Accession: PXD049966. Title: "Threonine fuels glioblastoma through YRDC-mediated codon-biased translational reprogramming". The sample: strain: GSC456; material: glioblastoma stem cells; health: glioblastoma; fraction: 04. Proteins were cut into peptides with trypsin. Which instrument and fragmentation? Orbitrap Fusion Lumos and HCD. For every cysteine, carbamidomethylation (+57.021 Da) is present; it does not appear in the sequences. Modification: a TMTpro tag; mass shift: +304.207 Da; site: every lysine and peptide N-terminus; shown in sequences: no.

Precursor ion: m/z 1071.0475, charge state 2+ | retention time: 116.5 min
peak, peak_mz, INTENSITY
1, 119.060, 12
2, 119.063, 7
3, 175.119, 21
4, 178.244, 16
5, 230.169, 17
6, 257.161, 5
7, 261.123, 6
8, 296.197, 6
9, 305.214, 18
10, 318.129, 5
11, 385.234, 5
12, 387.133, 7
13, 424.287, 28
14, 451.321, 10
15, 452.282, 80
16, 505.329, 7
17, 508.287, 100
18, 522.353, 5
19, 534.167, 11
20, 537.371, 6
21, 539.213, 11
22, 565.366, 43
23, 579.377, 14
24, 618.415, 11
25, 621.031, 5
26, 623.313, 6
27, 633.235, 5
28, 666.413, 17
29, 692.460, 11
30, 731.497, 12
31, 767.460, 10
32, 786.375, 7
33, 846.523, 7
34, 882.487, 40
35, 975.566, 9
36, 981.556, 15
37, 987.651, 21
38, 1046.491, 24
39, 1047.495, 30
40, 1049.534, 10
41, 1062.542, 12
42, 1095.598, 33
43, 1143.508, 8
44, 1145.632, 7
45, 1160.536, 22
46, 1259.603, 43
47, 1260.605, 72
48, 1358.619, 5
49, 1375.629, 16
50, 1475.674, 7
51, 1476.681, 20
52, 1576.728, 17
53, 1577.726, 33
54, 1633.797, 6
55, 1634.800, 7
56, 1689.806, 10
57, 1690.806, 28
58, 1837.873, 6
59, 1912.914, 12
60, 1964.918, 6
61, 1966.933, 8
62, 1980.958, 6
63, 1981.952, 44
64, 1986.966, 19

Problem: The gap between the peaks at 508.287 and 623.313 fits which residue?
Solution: A difference of 115.026 is observed; it matches aspartate (D), residue mass 115.027.

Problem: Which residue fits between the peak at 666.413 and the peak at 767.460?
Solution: The gap amounts to 101.047; the matching residue is threonine (T) at residue mass 101.048.

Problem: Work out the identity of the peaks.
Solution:
ion	m/z
y1	175.119
y4	508.287
y5	623.313
y6	786.375
y8	1046.491
y9	1160.536
y10	1259.603
y12	1475.674
y13	1576.728
y14	1689.806
b1	452.282
b2	565.366
b3	666.413
b4	767.460
b5	882.487
b6	981.556
b7	1095.598
b11	1633.797
y2-17	257.161
y9-17	1143.508
a1	424.287
a2	537.371
precursor-17(2+)	1062.542
int. PY	261.123
int. TTD	318.129
int. PYYD	539.213
cleaved tag	305.214
y8 iso1	1047.495
b11 iso1	1634.800

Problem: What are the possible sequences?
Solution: FITTDVNPYYDSFVR
Confidence in the match: near certain
Other candidates: none in contention

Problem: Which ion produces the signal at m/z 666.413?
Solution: m/z 666.413 = b3; the first 3 residues (FIT), charge 1+.

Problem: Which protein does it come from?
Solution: Leucine--tRNA ligase, cytoplasmic (LARS1, Q9P2J5), residues 205 to 219.